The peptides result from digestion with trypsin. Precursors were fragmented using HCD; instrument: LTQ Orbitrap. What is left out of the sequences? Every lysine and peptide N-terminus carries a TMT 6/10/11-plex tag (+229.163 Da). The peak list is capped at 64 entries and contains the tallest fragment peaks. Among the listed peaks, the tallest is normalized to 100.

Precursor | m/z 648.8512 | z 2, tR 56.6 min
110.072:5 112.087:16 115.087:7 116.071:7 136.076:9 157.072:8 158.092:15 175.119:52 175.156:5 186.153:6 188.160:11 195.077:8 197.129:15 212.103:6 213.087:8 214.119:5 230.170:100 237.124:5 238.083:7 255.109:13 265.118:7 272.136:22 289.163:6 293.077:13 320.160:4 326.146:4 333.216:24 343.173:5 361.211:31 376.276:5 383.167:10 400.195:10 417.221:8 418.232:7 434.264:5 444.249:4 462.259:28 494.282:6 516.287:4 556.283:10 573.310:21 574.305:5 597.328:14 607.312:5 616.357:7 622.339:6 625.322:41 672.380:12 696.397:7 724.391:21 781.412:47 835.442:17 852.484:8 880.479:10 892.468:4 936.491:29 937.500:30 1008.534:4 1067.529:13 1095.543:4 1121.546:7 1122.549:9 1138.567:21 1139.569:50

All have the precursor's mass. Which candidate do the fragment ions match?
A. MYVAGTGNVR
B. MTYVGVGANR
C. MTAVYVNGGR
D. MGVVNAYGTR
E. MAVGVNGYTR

B. Match counts for b and y ions: 3 for A, 16 for B, 8 for C, 5 for D and 3 for E.

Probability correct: 0.99
Assignments:
intact tag 230.170
y(1) 175.119
b(5) 781.412
b(3) 625.322
b(1) 361.211
b(7) 937.500
y(9) 936.491
b(2) 462.259
a(1) 333.216
y(2)-NH3 272.136
b(4) 724.391
y(6) 573.310
y(8) 835.442
imm R-NH3 112.087
y(1)-NH3 158.092
a(3) 597.328
y(7) 672.380
y(4)-NH3 400.195
y(6)-NH3 556.283
b(6) 880.479
imm Y 136.076
y(4) 417.221
a(6) 852.484
a(4) 696.397
int TY 265.118
y(2) 289.163
int GVG 214.119
y(3)-NH3 343.173
a(2) 434.264
int TY-CO 237.124
b(3)-H2O 607.312
b(2)-H2O 444.249
y(5) 516.287
b(8) 1008.534
int YVG 320.160